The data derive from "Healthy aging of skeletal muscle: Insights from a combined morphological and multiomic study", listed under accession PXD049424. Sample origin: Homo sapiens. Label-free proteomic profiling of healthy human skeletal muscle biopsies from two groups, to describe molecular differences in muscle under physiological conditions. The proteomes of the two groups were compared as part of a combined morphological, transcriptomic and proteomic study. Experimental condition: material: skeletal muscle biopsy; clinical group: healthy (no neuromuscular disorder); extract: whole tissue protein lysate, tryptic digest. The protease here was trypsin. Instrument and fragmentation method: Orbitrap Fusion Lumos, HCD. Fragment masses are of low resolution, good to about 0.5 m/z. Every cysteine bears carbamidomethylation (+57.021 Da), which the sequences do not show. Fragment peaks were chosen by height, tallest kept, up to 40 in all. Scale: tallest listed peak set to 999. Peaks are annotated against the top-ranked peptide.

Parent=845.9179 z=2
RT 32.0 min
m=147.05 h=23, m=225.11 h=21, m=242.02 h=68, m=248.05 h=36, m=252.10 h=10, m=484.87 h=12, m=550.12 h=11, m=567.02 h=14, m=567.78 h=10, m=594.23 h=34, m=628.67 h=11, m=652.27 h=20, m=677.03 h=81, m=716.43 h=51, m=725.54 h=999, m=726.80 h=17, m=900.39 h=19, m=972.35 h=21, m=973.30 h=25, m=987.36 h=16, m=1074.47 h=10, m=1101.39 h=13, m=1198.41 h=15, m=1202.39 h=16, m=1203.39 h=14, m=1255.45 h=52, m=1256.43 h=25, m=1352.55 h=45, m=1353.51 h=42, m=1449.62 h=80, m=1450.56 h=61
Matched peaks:
* 147.05 = y1
* 248.05 = y2
* 550.12 = y5
* 972.35 = y9
* 1255.45 = y12
* 1352.55 = y13
* 677.03 = y13 2+
* 1449.62 = y14
* 725.54 = y14 2+
* 242.02 = b2
* 716.43 = y14-H2O 2+
* 225.11 = b2-NH3
* 1256.43 = y12 isotope
* 1353.51 = y13 isotope
* 1450.56 = y14 isotope
Proposed peptides: {"LQPPGPETSSFSSQTK": "99%"}
Modifications: none
Molecular formula: C73H115N19O27
Theoretical neutral mass: 1689.8210 Da
Explained intensity: 86%
Backbone bonds with an ion: 7 of 15
Protein's organism: Homo sapiens
Neutral mass: 1689.821 Da
Residues the ladder does not order: L1-Q2, G5-E7, T8-F11, S12-Q14